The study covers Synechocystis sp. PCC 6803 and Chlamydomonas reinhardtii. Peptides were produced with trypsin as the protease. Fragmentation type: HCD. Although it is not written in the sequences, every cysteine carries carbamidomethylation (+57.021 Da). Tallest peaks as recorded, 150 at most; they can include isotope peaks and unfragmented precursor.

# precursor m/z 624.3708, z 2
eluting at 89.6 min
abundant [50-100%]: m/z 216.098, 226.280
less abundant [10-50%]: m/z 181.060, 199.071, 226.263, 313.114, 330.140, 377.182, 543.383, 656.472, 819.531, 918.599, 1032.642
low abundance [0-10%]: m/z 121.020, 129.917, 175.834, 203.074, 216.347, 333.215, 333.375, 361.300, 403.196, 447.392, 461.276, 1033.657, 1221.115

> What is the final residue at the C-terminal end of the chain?
Lysine [K].

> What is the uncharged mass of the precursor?
The calculation (m/z − 1.00728) × 2 returns 1246.727 Da.

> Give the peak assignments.
543.383 y5 | 656.472 y6 | 819.531 y7 | 918.599 y8 | 1032.642 y9 | 216.098 b2 | 330.140 b3 | 199.071 b2-NH3 | 313.114 b3-NH3 | 377.182 internal NVY | 461.276 internal YLAL

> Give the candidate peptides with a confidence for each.
- SQNVYLALLVK, probability 0.99

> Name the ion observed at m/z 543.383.
m/z 543.383 is y5: the last 5 residues (ALLVK), charge 1+.